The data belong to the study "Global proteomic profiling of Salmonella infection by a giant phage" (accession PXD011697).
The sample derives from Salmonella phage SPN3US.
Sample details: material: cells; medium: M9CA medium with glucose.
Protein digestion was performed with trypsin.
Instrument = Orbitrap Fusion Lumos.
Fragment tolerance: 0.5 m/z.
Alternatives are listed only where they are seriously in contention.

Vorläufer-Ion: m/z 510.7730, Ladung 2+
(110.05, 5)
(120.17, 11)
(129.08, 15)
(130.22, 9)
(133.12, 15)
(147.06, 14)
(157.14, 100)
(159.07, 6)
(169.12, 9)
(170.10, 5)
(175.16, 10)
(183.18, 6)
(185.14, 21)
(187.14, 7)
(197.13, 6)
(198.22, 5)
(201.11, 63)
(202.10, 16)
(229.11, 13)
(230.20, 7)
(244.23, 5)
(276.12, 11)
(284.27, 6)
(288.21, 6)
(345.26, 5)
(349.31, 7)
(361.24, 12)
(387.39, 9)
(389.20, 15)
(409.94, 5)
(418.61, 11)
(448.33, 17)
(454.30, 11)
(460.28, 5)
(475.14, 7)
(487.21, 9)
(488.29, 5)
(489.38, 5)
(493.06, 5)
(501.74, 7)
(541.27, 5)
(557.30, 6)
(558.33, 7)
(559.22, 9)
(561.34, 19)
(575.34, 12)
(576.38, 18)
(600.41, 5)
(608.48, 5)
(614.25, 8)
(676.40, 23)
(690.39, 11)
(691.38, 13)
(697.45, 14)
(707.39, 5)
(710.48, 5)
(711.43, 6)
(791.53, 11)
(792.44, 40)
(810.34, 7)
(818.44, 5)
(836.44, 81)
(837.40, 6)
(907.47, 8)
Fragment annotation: 147.06 (y1) | 361.24 (y3) | 448.33 (y4) | 561.34 (y5) | 676.40 (y6) | 836.44 (y7) | 185.14 (b2) | 345.26 (b3) | 460.28 (b4) | 129.08 (y1-H2O) | 818.44 (y7-H2O) | 157.14 (a2) | 501.74 (parent-H2O(2+)) | 837.40 (y7 M+1)
Likeliest peptide: AIC(cam)DLSTLK (confident, 99%)
Modified residues: carbamidomethylation on C3; Formula: C43H77N11O15S; Theoretical neutral mass: 1019.5321 Da; Cleavages seen: 6 of 8; Neutral mass: 1019.531 Da; Stretches of unproven order: A1-I2, T7-L8